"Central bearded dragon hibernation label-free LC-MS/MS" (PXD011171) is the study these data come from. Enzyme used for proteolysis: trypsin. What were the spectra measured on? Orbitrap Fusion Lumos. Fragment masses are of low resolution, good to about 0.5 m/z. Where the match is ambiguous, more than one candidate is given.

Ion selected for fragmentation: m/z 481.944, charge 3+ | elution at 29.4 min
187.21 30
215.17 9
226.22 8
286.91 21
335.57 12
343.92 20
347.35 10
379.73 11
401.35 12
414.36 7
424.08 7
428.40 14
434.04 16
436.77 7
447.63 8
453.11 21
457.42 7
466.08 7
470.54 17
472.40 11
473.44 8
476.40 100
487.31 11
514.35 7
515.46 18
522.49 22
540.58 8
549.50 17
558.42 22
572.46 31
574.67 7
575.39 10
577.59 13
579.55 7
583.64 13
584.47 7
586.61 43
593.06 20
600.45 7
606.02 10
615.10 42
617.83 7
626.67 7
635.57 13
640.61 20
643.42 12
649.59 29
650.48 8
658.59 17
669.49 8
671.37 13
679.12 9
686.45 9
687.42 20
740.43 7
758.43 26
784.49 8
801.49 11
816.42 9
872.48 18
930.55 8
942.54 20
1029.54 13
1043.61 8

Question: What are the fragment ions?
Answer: y11²⁺ (586.61); y12²⁺ (615.10); b6 (572.46); b13²⁺ or y13-H2O²⁺ (649.59); b6²⁺ (286.91); b12²⁺ (593.06); b13-H2O²⁺ (640.61); y6 (687.42); y8 (872.48); y13²⁺ (658.59); y7²⁺ (401.35); b7 (643.42); y7 (801.49); y6-H2O (669.49); y7-NH3 (784.49); y8²⁺ (436.77); b8-NH3 (740.43)

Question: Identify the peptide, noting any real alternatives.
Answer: KSGSLVANVVNDLK [0.99]

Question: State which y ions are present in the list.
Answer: y6, y7, y8, y11, y12 and y13.